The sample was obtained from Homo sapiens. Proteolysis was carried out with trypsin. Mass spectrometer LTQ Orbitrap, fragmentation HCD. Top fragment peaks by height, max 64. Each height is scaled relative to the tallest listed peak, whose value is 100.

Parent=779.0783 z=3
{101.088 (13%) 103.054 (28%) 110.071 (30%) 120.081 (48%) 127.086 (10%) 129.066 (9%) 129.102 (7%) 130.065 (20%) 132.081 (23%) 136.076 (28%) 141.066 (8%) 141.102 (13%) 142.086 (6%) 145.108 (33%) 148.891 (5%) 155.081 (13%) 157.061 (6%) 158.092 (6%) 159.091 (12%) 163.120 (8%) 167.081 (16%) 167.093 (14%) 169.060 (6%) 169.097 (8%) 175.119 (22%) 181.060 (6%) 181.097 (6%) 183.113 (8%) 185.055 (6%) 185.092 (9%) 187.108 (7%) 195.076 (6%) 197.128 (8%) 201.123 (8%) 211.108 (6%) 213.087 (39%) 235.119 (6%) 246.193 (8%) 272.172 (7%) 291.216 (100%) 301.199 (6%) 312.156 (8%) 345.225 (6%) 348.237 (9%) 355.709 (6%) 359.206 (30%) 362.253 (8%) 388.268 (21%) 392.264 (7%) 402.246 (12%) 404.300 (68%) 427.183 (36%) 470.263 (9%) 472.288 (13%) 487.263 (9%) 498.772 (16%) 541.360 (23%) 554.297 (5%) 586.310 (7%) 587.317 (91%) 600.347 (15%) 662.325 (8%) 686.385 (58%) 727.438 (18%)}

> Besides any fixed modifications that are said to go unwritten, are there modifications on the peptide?
Yes, as follows: an iTRAQ 4-plex tag on the N-terminus and an iTRAQ 4-plex tag on K18.

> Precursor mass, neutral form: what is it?
Evaluating 3 × (m/z − 1.00728) gives 2334.213 Da.

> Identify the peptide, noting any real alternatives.
- [iTRAQ4plex]-VDIDVPDVDVQGPDWHLK[iTRAQ4plex]: very high, 99%

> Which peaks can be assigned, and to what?
110.071 (imm(H)) | 127.086 (internal GP-CO) | 145.108 (cleaved tag) | 155.081 (internal GP) | 159.091 (imm(W)) | 185.092 (internal PD-CO) | 197.128 (internal VP) | 213.087 (internal PD) | 291.216 (y1) | 312.156 (internal DVP) | 355.709 (y4-NH3 2+) | 359.206 (b2) | 404.300 (y2) | 427.183 (internal DVPD) | 470.263 (y6 2+) | 472.288 (b3) | 498.772 (y7 2+) | 541.360 (y3) | 587.317 (b4) | 686.385 (b5) | 727.438 (y4)

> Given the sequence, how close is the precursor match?
theoretical_mz=779.0773; error=+1.3 ppm.

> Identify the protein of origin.
Neuroblast differentiation-associated protein AHNAK (AHNAK, Q09666), residues 4170 to 4187.

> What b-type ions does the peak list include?
b2, b3, b4 and b5.

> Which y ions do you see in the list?
y1, y2, y3, y4, y6 and y7.